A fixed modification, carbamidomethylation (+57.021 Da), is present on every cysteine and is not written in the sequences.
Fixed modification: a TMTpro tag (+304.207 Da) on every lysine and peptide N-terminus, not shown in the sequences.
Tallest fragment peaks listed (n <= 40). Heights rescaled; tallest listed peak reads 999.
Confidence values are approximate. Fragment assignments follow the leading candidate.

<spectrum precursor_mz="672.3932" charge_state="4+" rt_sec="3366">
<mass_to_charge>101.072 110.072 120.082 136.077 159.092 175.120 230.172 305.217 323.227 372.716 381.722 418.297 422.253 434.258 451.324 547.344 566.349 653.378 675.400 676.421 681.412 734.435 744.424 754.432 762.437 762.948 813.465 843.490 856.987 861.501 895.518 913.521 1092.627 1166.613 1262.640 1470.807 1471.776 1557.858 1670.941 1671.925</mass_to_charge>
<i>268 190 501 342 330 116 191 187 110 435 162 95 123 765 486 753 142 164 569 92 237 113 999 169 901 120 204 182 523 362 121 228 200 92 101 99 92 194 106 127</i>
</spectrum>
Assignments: y1 +K 451.324, y2 +D 566.349, y3 +S 653.378, y4 +T 754.432, y7 +PLQ 1092.627, y9++ +LR 681.412, y10++ +Y 762.948, y11++ +T 813.465, y12++ +S 856.987, y13++ +L 913.521, b1 +E 434.258, b2 +L 547.344, b3 +Q 675.400, b4 +S 762.437, b5 +V 861.501, b4-H2O 744.424, b5-H2O 843.490, a4 734.435, immonium Q 101.072, immonium Y 136.077, tag ion 305.217
Putative peptide: ELQSVLSTYLRPLQTSDK
Confidence in the match: firm
Formula: C107[13C]14H202N26[15N]4O37 | Theoretical neutral mass: 2685.5198 Da | Share of listed intensity explained: 71% | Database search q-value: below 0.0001 | Organism: Mus musculus

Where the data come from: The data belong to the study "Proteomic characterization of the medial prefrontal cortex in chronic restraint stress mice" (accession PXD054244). Material from Mus musculus was analysed. Sample details: material: medial prefrontal cortex. Proteolytic enzyme: trypsin. Data were collected on Orbitrap Fusion Lumos.